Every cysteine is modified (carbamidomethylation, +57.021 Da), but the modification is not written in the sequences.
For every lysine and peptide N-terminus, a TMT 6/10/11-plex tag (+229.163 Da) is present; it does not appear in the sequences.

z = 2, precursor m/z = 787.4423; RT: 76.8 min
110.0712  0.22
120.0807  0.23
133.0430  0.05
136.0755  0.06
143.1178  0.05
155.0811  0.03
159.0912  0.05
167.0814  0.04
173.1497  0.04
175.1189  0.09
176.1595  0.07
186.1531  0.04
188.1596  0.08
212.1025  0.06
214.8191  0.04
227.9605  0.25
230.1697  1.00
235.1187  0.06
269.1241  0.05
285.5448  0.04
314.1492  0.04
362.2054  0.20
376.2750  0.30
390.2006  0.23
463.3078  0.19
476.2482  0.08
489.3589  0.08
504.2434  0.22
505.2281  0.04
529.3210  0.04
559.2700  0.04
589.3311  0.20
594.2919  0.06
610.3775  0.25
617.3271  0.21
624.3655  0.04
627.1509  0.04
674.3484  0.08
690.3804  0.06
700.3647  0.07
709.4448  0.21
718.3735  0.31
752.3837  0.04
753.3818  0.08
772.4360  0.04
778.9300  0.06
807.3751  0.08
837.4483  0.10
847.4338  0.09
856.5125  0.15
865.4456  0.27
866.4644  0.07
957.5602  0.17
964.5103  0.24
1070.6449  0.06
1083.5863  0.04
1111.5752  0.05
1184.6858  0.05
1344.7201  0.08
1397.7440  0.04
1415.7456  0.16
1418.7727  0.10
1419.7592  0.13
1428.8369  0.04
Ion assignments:
- 120.08: imm F
- 133.04: imm C(cam)
- 230.17: tag ion
- 362.21: a1+
- 376.28: y1+
- 390.20: b1+
- 463.31: y2+
- 476.25: a2+
- 504.24: b2+
- 589.33: a3+
- 610.38: y3+
- 617.33: b3+
- 690.38: a4+
- 700.36: b4-H2O+
- 709.44: y4+
- 718.37: b4+
- 778.93: precursor-NH3++
- 837.45: a5+
- 847.43: b5-H2O+
- 856.51: y5+
- 865.45: b5+
- 957.56: y6+
- 964.51: b6+
- 1070.64: y7+
- 1083.59: a7+
- 1111.58: b7+
- 1184.69: y8+
Ranking:
1. CNLTFVFSK (confident)
Chemical formula: C67[13C]8H118N14[15N]2O18S
Calculated mass: 1572.8740 Da
Precursor error: -2.5 ppm
Explained intensity: 67%
Cleavages seen: 8 of 8
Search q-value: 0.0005
From protein: Ubiquitin-ribosomal protein eS31 fusion protein (RpS27A, P15357)
Observed mass: 1572.870 Da

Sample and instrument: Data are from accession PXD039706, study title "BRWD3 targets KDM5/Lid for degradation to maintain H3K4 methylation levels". Organism of origin: Drosophila melanogaster. Sample conditions: material: embryos; time: 18-24 h after egg laying; extract: anti-HA immunoprecipitation; mixed conditions: BRWD3-HA IP and Oregon-R control IP, 3 replicates each. Proteins were digested with trypsin. The spectra come from Orbitrap Fusion, and fragmentation was by HCD.